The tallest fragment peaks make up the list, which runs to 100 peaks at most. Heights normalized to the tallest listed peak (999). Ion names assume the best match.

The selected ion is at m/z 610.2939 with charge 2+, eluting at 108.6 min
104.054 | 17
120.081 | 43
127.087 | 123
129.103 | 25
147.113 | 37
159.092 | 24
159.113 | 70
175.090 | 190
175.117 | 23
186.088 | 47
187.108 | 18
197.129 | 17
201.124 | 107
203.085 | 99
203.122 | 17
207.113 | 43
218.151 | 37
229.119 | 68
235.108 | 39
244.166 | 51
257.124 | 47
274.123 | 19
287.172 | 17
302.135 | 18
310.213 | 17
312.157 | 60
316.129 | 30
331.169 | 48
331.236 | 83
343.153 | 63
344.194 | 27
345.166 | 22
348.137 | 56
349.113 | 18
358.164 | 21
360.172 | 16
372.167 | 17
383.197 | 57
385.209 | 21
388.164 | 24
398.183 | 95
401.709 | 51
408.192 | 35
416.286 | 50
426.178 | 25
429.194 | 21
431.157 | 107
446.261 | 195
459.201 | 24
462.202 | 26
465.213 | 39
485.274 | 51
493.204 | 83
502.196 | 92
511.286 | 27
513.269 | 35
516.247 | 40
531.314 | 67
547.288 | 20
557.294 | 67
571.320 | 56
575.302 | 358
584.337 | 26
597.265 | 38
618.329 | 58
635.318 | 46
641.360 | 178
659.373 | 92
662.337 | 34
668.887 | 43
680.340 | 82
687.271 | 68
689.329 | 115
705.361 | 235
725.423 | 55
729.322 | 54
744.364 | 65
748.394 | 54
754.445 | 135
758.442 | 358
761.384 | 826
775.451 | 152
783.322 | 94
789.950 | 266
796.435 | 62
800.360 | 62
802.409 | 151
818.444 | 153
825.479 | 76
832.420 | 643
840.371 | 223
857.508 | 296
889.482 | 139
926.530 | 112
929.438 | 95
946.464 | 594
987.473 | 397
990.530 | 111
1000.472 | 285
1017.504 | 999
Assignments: 104.054 = imm(M), 129.103 = y1-H2O, 147.113 = y1, 159.092 = imm(W), 175.090 = a2, 186.088 = internal AN, 201.124 = y2-NH3, 203.085 = b2, 218.151 = y2, 257.124 = internal ANA, 274.123 = b3, 316.129 = internal WE, 331.236 = y3, 358.164 = internal EDL, 360.172 = a4, 372.167 = internal NAW, 388.164 = b4, 431.157 = internal WED, 446.261 = y4, 459.201 = b5, 502.196 = internal AWED, 557.294 = y5-H2O, 575.302 = y5, 744.364 = y6-NH3, 761.384 = y6, 832.420 = y7, 929.438 = y8-NH3, 946.464 = y8, 1000.472 = y9-NH3, 1017.504 = y9
Match: AMANAWEDLAK 0.99
Modified residues: none; Elemental formula: C53H82N14O17S; Calculated monoisotopic mass: 1218.5703 Da; Share of listed intensity explained: 48%; Cleavages seen: 9 of 10; Order not fixed by the main ion series: A1-M2
Looks chimeric with: DLTALSNM(ox)LPK (2+), giving 229.119 = b2, 244.166 = y2, 618.329 = y5, 705.361 = y6, 818.444 = y7, 889.482 = y8, 990.530 = y9

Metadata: Species listed for the study: Homo sapiens and Toxoplasma gondii RH. Proteins were subjected to digestion with trypsin. Which instrument? Q Exactive HF.